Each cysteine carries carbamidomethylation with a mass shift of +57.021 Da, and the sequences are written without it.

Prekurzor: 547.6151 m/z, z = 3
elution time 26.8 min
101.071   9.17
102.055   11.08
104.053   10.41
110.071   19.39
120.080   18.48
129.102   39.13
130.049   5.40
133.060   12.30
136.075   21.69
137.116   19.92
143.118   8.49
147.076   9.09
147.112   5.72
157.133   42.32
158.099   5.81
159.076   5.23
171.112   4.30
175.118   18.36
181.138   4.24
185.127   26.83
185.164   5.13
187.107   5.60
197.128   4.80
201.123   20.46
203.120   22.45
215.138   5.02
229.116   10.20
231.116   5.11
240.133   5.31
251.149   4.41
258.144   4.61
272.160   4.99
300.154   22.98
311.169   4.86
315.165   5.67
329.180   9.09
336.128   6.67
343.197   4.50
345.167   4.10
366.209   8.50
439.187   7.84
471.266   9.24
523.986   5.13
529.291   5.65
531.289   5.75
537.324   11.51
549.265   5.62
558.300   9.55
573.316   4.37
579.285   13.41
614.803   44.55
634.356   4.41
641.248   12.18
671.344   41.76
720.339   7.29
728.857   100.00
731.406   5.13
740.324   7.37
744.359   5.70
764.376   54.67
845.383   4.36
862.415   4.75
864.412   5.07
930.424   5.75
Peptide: LADLAARGEGESPQAR - 99%
PTMs: none; Chemical formula: C67H113N23O25; Theoretical neutral mass: 1639.8278 Da; Matched intensity: 54%; Order not fixed by the main ion series: A6-R7, G8-E9, G10-E11, P13-A15
Marked peaks: {"y14 2+": 728.857, "y15 2+": 764.376, "y12 2+": 614.803, "a2": 157.133, "y13 2+": 671.344, "b2": 185.127, "b3": 300.154, "int. DL-CO": 201.123, "y1": 175.118, "y11 2+": 579.285, "immonium E": 102.055, "int. DL": 229.116, "y5": 558.300, "y4": 471.266, "immonium Q": 101.071, "y14-NH3 2+": 720.339, "y9": 930.424, "y7": 744.359, "a3": 272.160}

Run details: The origin of the sample is Homo sapiens. Sample conditions: material: cell lysate; method: SILAC, Q Exactive; silac pair: MCF-10A vs MCF-7. Method used for fragmentation: HCD.